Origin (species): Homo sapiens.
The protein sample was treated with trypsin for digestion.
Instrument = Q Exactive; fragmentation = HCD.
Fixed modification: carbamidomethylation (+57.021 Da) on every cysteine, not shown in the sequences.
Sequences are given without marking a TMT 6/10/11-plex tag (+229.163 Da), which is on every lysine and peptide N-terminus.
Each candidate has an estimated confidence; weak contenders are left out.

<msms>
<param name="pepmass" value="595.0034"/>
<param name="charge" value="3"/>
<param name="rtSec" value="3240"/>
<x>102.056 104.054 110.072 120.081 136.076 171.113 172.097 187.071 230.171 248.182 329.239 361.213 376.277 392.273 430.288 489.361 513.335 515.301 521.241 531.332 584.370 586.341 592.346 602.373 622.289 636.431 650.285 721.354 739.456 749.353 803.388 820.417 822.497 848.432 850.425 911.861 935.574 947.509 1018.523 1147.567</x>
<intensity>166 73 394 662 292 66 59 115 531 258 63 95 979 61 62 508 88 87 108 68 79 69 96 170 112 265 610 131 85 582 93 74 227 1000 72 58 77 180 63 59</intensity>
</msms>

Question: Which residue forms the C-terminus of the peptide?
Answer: Lysine (K).

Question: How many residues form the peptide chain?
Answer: 11 residues long.

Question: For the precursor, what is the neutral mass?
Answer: Subtract 1.00728 from the m/z and multiply the result by 3: 1781.988 Da.

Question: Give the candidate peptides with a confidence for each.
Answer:
1. MCEVVLGEFLK | confident

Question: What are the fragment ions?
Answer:
102.056 → Imm-E
104.054 → Imm-M
120.081 → Imm-F
171.113 → LG internal
187.071 → GE internal
230.171 → whole tag
361.213 → b1
376.277 → y1
489.361 → y2
521.241 → b2
622.289 → a3
636.431 → y3
650.285 → b3
749.353 → b4
822.497 → y5
848.432 → b5
935.574 → y6
1018.523 → b7
1147.567 → b8

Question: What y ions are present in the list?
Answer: y1, y2, y3, y5 and y6.

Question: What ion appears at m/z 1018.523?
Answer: It is b7 at m/z 1018.523: the first 7 residues (MCEVVLG), charge 1+.

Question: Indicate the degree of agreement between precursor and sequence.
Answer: Calculated m/z 595.0015 implies an error of +3.3 ppm.

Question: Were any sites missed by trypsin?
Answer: Missed sites: 0.